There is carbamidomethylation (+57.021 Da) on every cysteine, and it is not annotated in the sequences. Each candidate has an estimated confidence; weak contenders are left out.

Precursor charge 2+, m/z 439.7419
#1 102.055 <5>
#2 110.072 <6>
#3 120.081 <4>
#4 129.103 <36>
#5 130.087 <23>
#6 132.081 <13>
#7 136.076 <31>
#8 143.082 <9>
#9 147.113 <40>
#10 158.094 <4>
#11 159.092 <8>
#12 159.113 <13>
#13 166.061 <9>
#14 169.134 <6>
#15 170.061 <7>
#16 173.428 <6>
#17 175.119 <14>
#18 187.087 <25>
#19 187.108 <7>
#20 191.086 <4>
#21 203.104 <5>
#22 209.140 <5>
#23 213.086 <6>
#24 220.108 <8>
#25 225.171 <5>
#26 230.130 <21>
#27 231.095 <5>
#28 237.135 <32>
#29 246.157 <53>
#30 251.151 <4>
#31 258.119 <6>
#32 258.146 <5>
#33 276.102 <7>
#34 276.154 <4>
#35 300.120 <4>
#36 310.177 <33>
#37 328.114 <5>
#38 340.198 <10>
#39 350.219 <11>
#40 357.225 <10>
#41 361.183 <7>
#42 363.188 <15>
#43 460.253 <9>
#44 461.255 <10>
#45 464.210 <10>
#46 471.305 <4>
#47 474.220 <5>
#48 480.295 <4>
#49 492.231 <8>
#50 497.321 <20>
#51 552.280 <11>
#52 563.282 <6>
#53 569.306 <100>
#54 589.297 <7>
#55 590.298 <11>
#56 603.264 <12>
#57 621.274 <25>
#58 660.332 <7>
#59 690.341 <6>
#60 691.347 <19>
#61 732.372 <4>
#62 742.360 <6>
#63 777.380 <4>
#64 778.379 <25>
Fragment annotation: 569.31 = b5; 147.11 = y1; 129.10 = y1-H2O; 310.18 = y2; 136.08 = immonium Y; 130.09 = y1-NH3; 552.28 = b5-NH3; 340.20 = b3-NH3; 357.23 = b3; 276.15 = b5-H2O^2; 300.12 = internal SPD; 732.37 = b6
Candidates:
1. RLSPDYK (0.70)
Precursor neutral mass: 877.469 Da

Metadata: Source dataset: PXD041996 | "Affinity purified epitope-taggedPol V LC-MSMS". The material is from Arabidopsis thaliana. Sample conditions: strain: T87 cell line; material: cultured cells; genotype: stably expressing 3xFLAG-10xHis-NRPE1 and GFP; extract: anti-FLAG affinity purified Pol V complex; medium: JPL3 medium. Protease for the digest: trypsin. The spectra come from Q Exactive, and fragmentation was by HCD.